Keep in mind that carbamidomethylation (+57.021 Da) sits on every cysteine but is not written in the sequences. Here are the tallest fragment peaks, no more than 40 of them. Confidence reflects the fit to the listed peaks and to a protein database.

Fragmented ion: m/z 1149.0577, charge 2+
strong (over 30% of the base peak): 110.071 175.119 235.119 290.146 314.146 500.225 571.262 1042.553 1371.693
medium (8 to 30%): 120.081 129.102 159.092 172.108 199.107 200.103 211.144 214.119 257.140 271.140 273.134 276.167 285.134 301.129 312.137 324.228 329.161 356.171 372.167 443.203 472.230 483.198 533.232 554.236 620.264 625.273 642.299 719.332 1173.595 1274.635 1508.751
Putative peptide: (carb)-GVNWAAFHPTMPLIVSGADDR
Estimated confidence: confident
PTMs: carbamylation on the N-terminus | Monoisotopic mass: 2296.1059 Da | Error: -2.2 ppm | Share of listed intensity explained: 95% | Bond coverage: 15 of 20 | Protein match: Coatomer subunit alpha (COPA, P53621) | Neutral mass: 2296.101 Da
Explained peaks: y2 (290.146), b5 (571.262), Imm-H (110.071), y13 (1371.693), b4 (500.225), b3 (314.146), y1 (175.119), y10 (1042.553), internal HP (235.119), Imm-W (159.092), b6 (642.299), b2 (200.103), Imm-F (120.081), b5-NH3 (554.236), a4 (472.230), internal FH (285.134), internal NW (301.129), internal VN (214.119), y6 (620.264), internal FH-CO (257.140), b4-NH3 (483.198), internal NWA (372.167), y7 (719.332), internal PLI (324.228), b6-NH3 (625.273), internal AFH (356.171), internal NWAA (443.203), internal NW-CO (273.134), internal PL (211.144), y12 (1274.635), y11 (1173.595), a2 (172.108), y14 (1508.751), internal WAA (329.161), y5 (533.232), internal PT (199.107)

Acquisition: Source species: Homo sapiens. Sample conditions: clinical group: histologically normal; time: adult; material: monocytes; extract: basic reversed-phase peptide fractionation; method: basic reversed-phase fractionation, LTQ Orbitrap Velos; fraction: 02. The sample was digested using trypsin. Fragmentation mode: HCD.